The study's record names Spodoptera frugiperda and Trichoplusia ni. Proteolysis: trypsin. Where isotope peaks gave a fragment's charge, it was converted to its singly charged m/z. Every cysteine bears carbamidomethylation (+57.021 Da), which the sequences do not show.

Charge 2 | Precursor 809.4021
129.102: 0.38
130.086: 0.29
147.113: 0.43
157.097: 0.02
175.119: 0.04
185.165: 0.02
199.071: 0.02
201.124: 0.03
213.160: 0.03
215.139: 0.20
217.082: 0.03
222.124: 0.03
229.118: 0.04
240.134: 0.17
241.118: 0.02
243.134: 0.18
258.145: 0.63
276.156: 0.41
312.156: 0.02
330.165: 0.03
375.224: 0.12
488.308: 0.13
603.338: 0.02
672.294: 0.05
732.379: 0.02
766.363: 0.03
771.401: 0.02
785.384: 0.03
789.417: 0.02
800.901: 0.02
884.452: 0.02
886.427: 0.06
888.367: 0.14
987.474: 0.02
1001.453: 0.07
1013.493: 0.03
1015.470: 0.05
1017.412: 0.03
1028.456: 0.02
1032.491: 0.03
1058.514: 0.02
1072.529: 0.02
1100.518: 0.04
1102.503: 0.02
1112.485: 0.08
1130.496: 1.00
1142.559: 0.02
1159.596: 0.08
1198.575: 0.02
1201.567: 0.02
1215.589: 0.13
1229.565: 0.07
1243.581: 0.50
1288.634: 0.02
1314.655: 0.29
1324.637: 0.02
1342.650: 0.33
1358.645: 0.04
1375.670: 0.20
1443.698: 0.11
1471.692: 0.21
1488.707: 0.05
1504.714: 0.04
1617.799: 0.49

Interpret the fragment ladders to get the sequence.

The neutral mass is 1616.790 Da for the 2+ precursor at m/z 809.4021.

y series (read from the C-terminus; start 19.018, water plus a proton):
y1 147.113: +128.095 = K
y2 276.156: +129.043 = E
y3 375.224: +99.068 = V
y4 488.308: +113.084 = L/I
y5 603.338: +115.030 = D
y6 732.379: +129.041 = E
y 1159.596: +427.217 = a gap, left open
y 1288.634: +129.038 = E
y 1375.670: +87.036 = S
y 1504.714: +129.044 = E
Taking the last y ion from MH+ leaves 113.08 = L/I

From a start of one proton (1.007), the b ions read from the N-terminal end:
b2 243.134: +242.127 = possibly E + L/I, or K + N
b3 330.165: +87.031 = S
b 771.401: +441.236 = a gap, left open
b 886.427: +115.026 = D
b 1015.470: +129.043 = E
b 1130.496: +115.026 = D
b 1243.581: +113.085 = L/I
b 1342.650: +99.069 = V
b 1471.692: +129.042 = E
Taking water and the last b ion from MH+ leaves 128.09 = K

Joining the ladders at b 771.401 and y 1159.596: 312.19 = a gap consistent with R + R

These steps get as far as LESE<312.19>DEDLVEK, leaving the gaps open. Mass does not tell L from I, so L stands for either.

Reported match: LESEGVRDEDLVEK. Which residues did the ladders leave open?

- GVR: calculated 312.191, observed 312.19
The peptide's calculated mass is 1616.789 Da.

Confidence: confident
Peak labels: 147.11 = y1 | 276.16 = y2 | 375.22 = y3 | 488.31 = y4 | 603.34 = y5 | 732.38 = y6 | 1159.60 = y10 | 1288.63 = y11 | 1375.67 = y12 | 1504.71 = y13 | 243.13 = b2 | 330.17 = b3 | 771.40 = b7 | 886.43 = b8 | 1015.47 = b9 | 1130.50 = b10 | 1243.58 = b11 | 1342.65 = b12 | 1471.69 = b13 | 129.10 = y1-H2O | 130.09 = y1-NH3 | 258.15 = y2-H2O | 1358.65 = y12-NH3 | 312.16 = b3-H2O | 1112.49 = b10-H2O | 1324.64 = b12-H2O | 215.14 = a2 | 987.47 = a9 | 1102.50 = a10 | 1215.59 = a11 | 1314.66 = a12 | 1443.70 = a13 | 1617.80 = precursor | 157.10 = internal GV | 185.17 = internal LV-CO | 199.07 = internal ES-H2O | 201.12 = internal DL-CO | 213.16 = internal LV | 217.08 = internal ES | 229.12 = internal DL